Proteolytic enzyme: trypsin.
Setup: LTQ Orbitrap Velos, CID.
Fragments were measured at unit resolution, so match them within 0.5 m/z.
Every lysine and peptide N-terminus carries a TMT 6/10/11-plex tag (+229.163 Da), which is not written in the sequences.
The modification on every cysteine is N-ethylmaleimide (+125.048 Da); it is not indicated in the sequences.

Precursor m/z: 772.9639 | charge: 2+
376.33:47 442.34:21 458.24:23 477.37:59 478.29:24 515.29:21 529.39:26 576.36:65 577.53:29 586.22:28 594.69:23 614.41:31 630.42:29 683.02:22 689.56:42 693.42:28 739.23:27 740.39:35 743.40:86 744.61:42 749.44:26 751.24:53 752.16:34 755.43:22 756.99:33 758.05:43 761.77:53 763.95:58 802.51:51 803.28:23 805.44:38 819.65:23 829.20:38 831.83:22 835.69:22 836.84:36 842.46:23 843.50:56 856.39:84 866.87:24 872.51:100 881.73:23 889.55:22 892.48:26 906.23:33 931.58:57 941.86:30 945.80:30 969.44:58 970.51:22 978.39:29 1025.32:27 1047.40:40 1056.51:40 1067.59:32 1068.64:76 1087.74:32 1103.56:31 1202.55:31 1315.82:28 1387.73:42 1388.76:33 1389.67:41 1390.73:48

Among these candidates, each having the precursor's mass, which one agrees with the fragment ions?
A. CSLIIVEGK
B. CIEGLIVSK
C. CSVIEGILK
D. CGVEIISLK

Candidate D, CGVEIISLK.

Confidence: firm
What each peak is: 376.33 = y(1) | 458.24 = b(1) | 515.29 = b(2) | 576.36 = y(3) | 577.53 = y(3) isotope | 586.22 = a(3) | 614.41 = b(3) | 689.56 = y(4) | 743.40 = b(4) | 763.95 = prec-H2O++ | 802.51 = y(5) | 856.39 = b(5) | 931.58 = y(6) | 969.44 = b(6) | 970.51 = b(6) isotope | 1056.51 = b(7) | 1087.74 = y(8)